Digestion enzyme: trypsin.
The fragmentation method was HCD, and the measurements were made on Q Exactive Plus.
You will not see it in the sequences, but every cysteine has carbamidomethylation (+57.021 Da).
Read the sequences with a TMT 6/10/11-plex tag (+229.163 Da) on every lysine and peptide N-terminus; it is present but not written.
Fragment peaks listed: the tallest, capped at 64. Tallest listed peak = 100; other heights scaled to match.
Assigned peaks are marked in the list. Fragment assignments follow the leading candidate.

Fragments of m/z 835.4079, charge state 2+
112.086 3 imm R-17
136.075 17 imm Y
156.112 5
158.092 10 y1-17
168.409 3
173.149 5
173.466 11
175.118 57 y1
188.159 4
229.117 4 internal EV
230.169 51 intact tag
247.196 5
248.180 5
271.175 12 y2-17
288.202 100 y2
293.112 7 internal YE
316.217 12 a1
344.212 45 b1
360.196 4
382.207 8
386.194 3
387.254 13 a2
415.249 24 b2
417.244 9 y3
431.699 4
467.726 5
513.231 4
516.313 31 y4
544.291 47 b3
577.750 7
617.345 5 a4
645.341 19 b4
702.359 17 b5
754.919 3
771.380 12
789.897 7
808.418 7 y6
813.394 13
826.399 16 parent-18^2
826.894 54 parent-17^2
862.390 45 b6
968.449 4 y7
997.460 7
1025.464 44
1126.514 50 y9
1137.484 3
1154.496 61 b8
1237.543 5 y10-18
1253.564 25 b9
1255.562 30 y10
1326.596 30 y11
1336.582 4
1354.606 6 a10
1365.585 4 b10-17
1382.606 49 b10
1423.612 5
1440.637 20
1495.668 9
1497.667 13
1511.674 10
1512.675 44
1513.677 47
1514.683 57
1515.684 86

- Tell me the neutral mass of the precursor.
  1668.801 Da [(m/z − 1.00728) × 2].

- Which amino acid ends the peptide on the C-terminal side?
  The residue is arginine (R).

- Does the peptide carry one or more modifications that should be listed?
  No reportable modification.

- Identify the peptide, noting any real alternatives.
  NAETGCYEVEIR (very high)

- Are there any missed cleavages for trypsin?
  None.

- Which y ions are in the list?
  y1, y2, y3, y4, y6, y7, y9, y10 and y11.

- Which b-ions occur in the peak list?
  b1, b2, b3, b4, b5, b6, b8, b9 and b10.

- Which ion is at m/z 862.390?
  The peak at m/z 862.390 comes from b6, that is, the first 6 residues (NAETGC), charge 1+.